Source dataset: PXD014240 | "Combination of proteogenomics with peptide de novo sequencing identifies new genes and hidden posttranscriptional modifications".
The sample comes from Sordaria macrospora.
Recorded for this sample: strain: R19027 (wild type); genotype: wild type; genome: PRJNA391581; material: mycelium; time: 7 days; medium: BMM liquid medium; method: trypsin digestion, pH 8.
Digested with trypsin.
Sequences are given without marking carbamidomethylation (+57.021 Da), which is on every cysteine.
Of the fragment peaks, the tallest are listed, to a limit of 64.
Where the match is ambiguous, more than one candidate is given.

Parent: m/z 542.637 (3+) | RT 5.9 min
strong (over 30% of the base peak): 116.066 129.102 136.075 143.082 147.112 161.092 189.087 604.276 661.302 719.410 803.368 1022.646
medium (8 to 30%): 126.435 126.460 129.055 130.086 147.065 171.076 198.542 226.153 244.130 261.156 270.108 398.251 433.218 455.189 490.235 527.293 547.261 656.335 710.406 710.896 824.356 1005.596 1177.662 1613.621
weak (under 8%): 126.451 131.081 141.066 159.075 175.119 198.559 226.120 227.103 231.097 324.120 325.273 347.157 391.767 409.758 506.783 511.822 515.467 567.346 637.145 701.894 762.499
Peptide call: STGTEQPKRPVAINK (0.90)
Formula: C69H120N22O23
Theoretical neutral mass: 1624.8897 Da
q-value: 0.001
From protein: TLC domain-containing protein (SMACR_00472, A0A8S9A1N3)
Position in protein: 330-344
Taxon: Sordaria macrospora
Stretches of unproven order: S1-T2, G3-T4, E5-Q6, P7-I13
Peak annotations:
* 147.112 = y1
* 261.156 = y2
* 131.081 = y2^2
* 1022.646 = y9
* 511.822 = y9^2
* 719.410 = y13^2
* 189.087 = b2
* 347.157 = b4
* 129.102 = y1-H2O
* 130.086 = y1-NH3
* 244.130 = y2-NH3
* 567.346 = y10-NH3^2
* 710.406 = y13-H2O^2
* 710.896 = y13-NH3^2
* 171.076 = b2-H2O
* 161.092 = a2
Probably co-isolated: RLQEEM[+15.9949]YGGGGGGGSR [z=3] - y1 175.119, b3 398.251, y6 490.235, b4 527.293, y7 547.261, y8 604.276, b5 656.335, y9 661.302, b6 803.368